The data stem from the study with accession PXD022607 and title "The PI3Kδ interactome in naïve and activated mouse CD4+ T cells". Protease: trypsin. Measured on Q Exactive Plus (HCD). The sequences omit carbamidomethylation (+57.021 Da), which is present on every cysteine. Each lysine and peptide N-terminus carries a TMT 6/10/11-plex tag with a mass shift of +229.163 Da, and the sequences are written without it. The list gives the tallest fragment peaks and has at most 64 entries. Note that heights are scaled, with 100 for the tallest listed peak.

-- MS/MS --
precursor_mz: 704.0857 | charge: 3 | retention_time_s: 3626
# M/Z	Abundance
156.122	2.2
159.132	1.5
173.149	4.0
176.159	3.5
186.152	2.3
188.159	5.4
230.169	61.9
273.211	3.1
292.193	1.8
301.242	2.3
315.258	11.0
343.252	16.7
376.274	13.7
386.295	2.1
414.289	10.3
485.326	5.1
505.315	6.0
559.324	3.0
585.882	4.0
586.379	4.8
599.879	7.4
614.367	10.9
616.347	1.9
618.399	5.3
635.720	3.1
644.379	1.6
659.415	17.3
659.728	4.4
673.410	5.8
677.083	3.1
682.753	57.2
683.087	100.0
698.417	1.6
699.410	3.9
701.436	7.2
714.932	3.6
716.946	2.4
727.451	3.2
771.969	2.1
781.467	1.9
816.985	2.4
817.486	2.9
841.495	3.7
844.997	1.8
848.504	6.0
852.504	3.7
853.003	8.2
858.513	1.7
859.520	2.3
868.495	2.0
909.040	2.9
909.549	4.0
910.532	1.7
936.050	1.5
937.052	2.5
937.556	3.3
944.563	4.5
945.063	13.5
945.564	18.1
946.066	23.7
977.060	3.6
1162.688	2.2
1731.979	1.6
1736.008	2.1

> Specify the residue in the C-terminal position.
Lysine [K].

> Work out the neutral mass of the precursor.
Neutral mass = 3 × (m/z − 1.00728) = 2109.235 Da.

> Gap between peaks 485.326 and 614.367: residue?
Subtraction gives 129.041, which matches the residue mass of glutamate (E) (129.043).

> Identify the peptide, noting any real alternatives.
* LAAELNKFM(ox)LEK, 0.99

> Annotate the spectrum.
y1	376.274
y2	505.315
y3	618.399
b1	343.252
b2	414.289
b3	485.326
b4	614.367
b5	727.451
b6	841.495
b7++	599.879
b8++	673.410
y4-CH4SO	701.436
y5-CH4SO	848.504
a1	315.258
a2	386.295
precursor-CH4SO+++	682.753
precursor-NH3+++	698.417
whole tag	230.169
precursor-CH4SO+++ isotope	683.087

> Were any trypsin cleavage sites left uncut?
Cleavage did not occur after K7; the total is 1.

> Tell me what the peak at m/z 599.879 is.
Identity of m/z 599.879: b7++ - the first 7 residues (LAAELNK), charge 2+.

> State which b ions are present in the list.
b1, b2, b3, b4, b5, b6, b7 and b8.